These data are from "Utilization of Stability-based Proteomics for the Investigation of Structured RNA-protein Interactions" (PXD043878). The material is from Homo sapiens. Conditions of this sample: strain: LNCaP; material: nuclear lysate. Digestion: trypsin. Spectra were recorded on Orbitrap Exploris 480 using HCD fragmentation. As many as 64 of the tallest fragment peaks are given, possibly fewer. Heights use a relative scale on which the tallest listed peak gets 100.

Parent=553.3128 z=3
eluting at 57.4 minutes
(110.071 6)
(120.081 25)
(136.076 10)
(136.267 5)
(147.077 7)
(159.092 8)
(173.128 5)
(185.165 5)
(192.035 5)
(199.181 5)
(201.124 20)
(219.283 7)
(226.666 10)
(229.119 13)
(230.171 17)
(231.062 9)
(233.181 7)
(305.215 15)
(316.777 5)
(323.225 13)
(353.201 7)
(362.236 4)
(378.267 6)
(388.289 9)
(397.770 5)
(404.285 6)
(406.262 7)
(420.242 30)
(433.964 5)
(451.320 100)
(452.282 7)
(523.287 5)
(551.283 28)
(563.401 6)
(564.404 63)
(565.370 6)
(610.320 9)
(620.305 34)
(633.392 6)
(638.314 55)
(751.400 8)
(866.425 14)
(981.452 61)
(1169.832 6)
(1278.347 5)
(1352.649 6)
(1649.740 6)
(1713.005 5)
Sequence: [+304.2071]-DMSLDDIIK[+304.2071] (99%)
PTMs: a TMTpro tag on the N-terminus and a TMTpro tag on K9; Precursor error: -5.3 ppm; Intensity explained: 67%; Bond coverage: 8 of 8; Peptide ends: one end was not made by the enzyme; Residues the ladder does not order: none
Interpreted peaks: y1 451.32 | y2 564.40 | b1 420.24 | b2 551.28 | b3 638.31 | b4 751.40 | b5 866.43 | b6 981.45 | b3-H2O 620.31 | a2 523.29 | a3 610.32 | int SL-CO 173.13 | int SL 201.12 | int LD 229.12 | int DD 231.06 | whole tag 305.22